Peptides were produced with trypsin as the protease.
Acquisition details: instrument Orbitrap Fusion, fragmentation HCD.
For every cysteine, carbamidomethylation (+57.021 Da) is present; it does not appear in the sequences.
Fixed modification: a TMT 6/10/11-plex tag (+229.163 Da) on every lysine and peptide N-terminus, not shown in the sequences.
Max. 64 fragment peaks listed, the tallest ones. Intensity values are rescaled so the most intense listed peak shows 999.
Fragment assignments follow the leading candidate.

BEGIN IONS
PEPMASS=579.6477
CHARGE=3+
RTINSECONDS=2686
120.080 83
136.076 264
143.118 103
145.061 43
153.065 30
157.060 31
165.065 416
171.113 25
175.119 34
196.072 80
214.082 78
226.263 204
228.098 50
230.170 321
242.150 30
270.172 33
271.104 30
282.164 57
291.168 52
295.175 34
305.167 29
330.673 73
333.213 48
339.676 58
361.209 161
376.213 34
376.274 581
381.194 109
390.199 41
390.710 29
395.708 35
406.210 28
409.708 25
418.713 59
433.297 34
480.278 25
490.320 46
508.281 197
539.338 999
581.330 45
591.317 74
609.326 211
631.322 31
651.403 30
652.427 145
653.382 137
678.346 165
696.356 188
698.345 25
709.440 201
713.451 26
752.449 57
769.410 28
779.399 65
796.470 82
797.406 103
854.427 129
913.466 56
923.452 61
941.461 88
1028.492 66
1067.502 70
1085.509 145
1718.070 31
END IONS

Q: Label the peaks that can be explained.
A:
mz,ion
376.274,y1 +K
539.338,y2 +Y
270.172,y2²⁺
652.427,y3 +L
709.440,y4 +G
796.470,y5 +S
361.209,b1 +M
508.281,b2 +F
609.326,b3 +T
696.356,b4 +S
797.406,b5 +T
854.427,b6 +G
941.461,b7 +S
1028.492,b8 +S
1085.509,b9 +G
591.317,b3-H2O
678.346,b4-H2O
779.399,b5-H2O
923.452,b7-H2O
1067.502,b9-H2O
333.213,a1
480.278,a2
581.330,a3
769.410,a5
913.466,a7
143.118,int(GL-CO)
145.061,int(GS)
171.113,int(GL)
120.080,Imm-F
136.076,Imm-Y
230.170,tag ion

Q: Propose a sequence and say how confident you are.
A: MFTSTGSSGLYK
How sure: 0.99
Not ruled out: none close

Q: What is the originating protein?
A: Ubiquitin-associated domain-containing protein 2 (UBAC2, Q8NBM4), residues 1 to 12.